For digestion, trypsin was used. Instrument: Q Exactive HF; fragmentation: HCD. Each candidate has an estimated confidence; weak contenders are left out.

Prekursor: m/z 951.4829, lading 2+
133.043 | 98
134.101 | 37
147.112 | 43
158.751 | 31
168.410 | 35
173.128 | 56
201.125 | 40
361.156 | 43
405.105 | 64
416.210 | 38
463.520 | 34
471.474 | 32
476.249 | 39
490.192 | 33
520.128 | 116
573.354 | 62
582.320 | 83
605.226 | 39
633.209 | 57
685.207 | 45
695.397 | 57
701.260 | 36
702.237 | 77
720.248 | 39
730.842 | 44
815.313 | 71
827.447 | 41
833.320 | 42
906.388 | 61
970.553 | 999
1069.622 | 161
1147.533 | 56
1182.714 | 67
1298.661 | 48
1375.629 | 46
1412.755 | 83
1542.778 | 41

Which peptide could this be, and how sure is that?
SLC[Carbamidomethyl]EDDLVPTAQALIEK
Reliability: 0.99

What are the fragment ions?
133.043 -> imm C(cam) | 147.112 -> y1 | 173.128 -> a2 | 201.125 -> b2 | 361.156 -> b3 | 405.105 -> internal-C[Carbamidomethyl]ED | 490.192 -> b4 | 573.354 -> y5 | 582.320 -> internal-PTAQAL | 605.226 -> b5 | 702.237 -> b6-H2O | 720.248 -> b6 | 815.313 -> b7-H2O | 833.320 -> b7 | 970.553 -> y9 | 1069.622 -> y10 | 1182.714 -> y11 | 1412.755 -> y13

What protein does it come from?
Phosphoglycerate kinase (pgk, A0A9E4NN98, Candidatus Thiodiazotropha), residues 233 to 249.